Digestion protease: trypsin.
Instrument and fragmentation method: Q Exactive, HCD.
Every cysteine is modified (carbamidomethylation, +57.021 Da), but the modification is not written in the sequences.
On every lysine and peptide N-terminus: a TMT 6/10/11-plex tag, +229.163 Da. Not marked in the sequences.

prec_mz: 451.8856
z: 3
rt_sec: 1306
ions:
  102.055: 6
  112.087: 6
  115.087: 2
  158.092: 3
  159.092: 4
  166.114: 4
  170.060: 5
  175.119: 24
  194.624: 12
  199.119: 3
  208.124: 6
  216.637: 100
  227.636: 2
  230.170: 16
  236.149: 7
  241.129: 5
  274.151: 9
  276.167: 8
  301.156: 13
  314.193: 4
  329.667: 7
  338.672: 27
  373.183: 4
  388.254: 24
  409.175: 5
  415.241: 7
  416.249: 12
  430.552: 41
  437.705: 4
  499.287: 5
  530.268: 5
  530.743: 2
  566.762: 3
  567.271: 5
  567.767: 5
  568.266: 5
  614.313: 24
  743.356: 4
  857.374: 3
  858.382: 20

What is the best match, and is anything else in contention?
WM(+15.99)DEDTRR (secure)

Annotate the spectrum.
102.055: imm E
112.087: imm R-NH3
158.092: y1-NH3
159.092: imm W
166.114: y2²⁺
175.119: y1
208.124: y3-NH3²⁺
216.637: y3²⁺
230.170: whole tag
274.151: y4²⁺
314.193: y2-NH3
329.667: y5-H2O²⁺
338.672: y5²⁺
373.183: DTR internal
388.254: a1
415.241: y3-NH3
416.249: b1
430.552: parent-CH4SO³⁺
499.287: b2-CH4SO
530.268: y4-NH3
614.313: b3-CH4SO
743.356: b4-CH4SO
858.382: b5-CH4SO

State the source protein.
Endothelin-converting enzyme 1 (Ece1, P42893), residues 476 to 483.